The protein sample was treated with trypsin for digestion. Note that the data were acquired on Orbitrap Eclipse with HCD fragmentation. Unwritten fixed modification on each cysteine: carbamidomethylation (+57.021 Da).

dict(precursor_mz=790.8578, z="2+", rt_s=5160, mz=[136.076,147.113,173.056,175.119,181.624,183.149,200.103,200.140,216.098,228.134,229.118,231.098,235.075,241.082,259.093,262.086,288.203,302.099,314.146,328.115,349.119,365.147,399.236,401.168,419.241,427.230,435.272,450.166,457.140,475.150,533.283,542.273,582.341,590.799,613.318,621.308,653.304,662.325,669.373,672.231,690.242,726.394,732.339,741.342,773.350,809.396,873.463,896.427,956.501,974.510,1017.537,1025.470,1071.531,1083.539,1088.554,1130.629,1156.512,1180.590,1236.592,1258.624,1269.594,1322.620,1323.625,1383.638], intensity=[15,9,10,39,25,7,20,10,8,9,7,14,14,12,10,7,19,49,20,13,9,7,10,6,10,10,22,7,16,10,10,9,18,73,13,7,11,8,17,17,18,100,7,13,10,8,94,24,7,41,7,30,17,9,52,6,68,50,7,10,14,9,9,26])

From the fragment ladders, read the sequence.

The 2+ precursor at m/z 790.8578 corresponds to a neutral mass of 1579.701 Da.

y ladder as read from the C-terminus, with water plus a proton (19.018) as the base:
y1 175.119: +156.101 = R
y2 288.203: +113.084 = L/I
y3 435.272: +147.069 = F
y4 582.341: +147.069 = F
y5 669.373: +87.032 = S
y6 726.394: +57.021 = G
y7 873.463: +147.069 = F
y8 974.510: +101.047 = T
y9 1088.554: +114.044 = N
y11 1322.620: +234.066 = possibly M(+15.99) + S (order not shown)
Interval from the last y ion to the full peptide (MH+): 258.09 = a gap consistent with E + E

Sequence with mass gaps: <258.09><234.066>NTFGSFFLR. L is written for L/I.

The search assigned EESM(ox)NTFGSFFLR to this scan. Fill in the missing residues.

Gap 258.09 -> EE (258.085)
Gap 234.066 -> SM(ox) (234.067)
Peptide mass: 1579.698 Da (calculated).

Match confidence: very high
Peak annotations: 175.119 = y1; 216.098 = int(NT); 231.098 = a2; 235.075 = int(SM(ox)); 241.082 = b2-H2O; 259.093 = b2; 262.086 = int(M(ox)N); 288.203 = y2; 328.115 = b3-H2O; 349.119 = int(SM(ox)N); 435.272 = y3; 450.166 = int(SM(ox)NT); 475.150 = b4-H2O; 582.341 = y4; 653.304 = y11-NH3++; 669.373 = y5; 690.242 = b6-H2O; 726.394 = y6; 873.463 = y7; 956.501 = y8-H2O; 974.510 = y8; 1071.531 = y9-NH3; 1088.554 = y9; 1258.624 = y11-CH4SO; 1322.620 = y11; 1323.625 = y11 M+1